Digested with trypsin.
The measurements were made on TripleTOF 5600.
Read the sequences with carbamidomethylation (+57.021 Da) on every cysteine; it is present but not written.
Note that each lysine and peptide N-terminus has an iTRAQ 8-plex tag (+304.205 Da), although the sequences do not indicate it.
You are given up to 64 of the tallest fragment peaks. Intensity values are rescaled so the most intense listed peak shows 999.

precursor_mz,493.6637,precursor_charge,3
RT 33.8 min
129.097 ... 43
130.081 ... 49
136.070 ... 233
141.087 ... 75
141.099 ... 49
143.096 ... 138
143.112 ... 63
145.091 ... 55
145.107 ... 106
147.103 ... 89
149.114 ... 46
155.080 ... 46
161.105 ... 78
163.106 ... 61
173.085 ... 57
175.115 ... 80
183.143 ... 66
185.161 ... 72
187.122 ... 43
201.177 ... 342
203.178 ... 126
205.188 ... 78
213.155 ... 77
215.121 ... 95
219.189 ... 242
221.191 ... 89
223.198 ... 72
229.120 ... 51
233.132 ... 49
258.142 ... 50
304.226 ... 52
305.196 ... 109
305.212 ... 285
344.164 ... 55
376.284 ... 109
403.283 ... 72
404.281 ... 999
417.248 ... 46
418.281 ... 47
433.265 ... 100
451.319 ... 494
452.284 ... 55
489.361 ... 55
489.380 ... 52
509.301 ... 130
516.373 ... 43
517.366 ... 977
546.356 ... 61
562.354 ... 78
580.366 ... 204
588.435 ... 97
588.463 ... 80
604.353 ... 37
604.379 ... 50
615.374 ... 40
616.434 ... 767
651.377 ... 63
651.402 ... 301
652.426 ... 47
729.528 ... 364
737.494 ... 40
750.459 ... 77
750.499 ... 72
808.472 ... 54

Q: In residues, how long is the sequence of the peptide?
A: Its length is 8 residues.

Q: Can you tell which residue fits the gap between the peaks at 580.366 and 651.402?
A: The gap comes to 71.036. The residue that fits is alanine (A), residue mass 71.037.

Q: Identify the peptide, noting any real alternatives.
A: VLVLVAEK - firm

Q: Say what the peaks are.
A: intact tag = 305.212 | a1+ = 376.284 | b1+ = 404.281 | y1+ = 451.319 | a2+ = 489.361 | b2+ = 517.366 | y2-H2O+ = 562.354 | y2+ = 580.366 | a3+ = 588.435 | b3+ = 616.434 | y3+ = 651.402 | b4+ = 729.528 | y4+ = 750.459

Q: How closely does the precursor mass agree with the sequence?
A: Since the calculated m/z is 493.6637, the error works out to 0.0 ppm.